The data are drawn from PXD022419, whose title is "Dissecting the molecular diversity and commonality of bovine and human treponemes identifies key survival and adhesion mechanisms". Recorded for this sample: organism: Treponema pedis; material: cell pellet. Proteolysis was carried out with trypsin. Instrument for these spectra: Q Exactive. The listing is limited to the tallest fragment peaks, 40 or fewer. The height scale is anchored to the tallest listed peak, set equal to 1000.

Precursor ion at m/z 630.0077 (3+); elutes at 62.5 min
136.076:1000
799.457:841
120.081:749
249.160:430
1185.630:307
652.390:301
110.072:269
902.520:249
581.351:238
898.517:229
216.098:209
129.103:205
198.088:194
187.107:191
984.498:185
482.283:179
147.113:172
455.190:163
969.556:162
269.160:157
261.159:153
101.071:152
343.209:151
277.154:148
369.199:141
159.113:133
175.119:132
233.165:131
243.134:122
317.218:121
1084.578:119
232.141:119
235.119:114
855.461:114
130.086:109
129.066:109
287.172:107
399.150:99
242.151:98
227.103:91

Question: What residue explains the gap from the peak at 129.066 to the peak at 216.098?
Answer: The difference is 87.032, which corresponds to serine (S), residue mass 87.032.

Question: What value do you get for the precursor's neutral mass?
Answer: Multiplying (m/z − 1.00728) by 3 gives a neutral mass of 1887.001 Da.

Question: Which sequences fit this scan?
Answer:
1. AGSVFLQTDAVFAVLHGR (confident)

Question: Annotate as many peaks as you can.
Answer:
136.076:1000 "unassigned"
799.457:841 "y7"
120.081:749 "Imm-F"
249.160:430 "unassigned"
1185.630:307 "y11"
652.390:301 "y6"
110.072:269 "Imm-H"
902.520:249 "unassigned"
581.351:238 "y5"
898.517:229 "y8"
216.098:209 "b3"
129.103:205 "unassigned"
198.088:194 "b3-H2O"
187.107:191 "SV internal"
984.498:185 "unassigned"
482.283:179 "y4"
147.113:172 "unassigned"
455.190:163 "unassigned"
969.556:162 "y9"
269.160:157 "unassigned"
261.159:153 "FL internal"
101.071:152 "a2"
343.209:151 "unassigned"
277.154:148 "unassigned"
369.199:141 "y3"
159.113:133 "SV-CO internal"
175.119:132 "y1"
233.165:131 "FL-CO internal"
243.134:122 "unassigned"
317.218:121 "unassigned"
1084.578:119 "y10"
232.141:119 "y2"
235.119:114 "unassigned"
855.461:114 "unassigned"
130.086:109 "unassigned"
129.066:109 "b2"
287.172:107 "unassigned"
399.150:99 "unassigned"
242.151:98 "LQ internal"
227.103:91 "unassigned"